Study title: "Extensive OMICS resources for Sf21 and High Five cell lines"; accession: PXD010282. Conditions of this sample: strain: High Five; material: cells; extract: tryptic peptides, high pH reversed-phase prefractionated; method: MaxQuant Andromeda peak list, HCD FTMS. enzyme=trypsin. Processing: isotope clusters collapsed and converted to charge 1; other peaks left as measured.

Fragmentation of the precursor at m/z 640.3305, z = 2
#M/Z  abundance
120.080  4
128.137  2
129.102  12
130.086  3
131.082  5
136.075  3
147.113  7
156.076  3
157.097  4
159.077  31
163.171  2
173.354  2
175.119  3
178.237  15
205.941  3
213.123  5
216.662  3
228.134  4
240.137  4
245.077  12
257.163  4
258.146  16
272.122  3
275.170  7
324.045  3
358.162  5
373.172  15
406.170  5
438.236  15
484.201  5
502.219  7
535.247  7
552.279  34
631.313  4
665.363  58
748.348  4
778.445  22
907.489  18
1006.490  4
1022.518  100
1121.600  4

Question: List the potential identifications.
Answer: TGVDEIINYQK
Estimated probability: 99%
Next best: none in contention

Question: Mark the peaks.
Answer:
* 1022.518 = y8
* 665.363 = y5
* 552.279 = y4
* 159.077 = b2
* 778.445 = y6
* 907.489 = y7
* 258.146 = b3
* 438.236 = y3
* 373.172 = b4
* 129.102 = y1-H2O
* 245.077 = int. DE
* 147.113 = y1
* 535.247 = y4-NH3
* 275.170 = y2
* 502.219 = b5
* 131.082 = a2
* 358.162 = int. DEI
* 406.170 = int. NYQ
* 484.201 = b5-H2O
* 257.163 = y2-H2O
* 240.137 = b3-H2O
* 1121.600 = y9
* 228.134 = int. IN
* 157.097 = int. GV
* 272.122 = int. GVD
* 130.086 = y1-NH3
* 136.075 = Imm-Y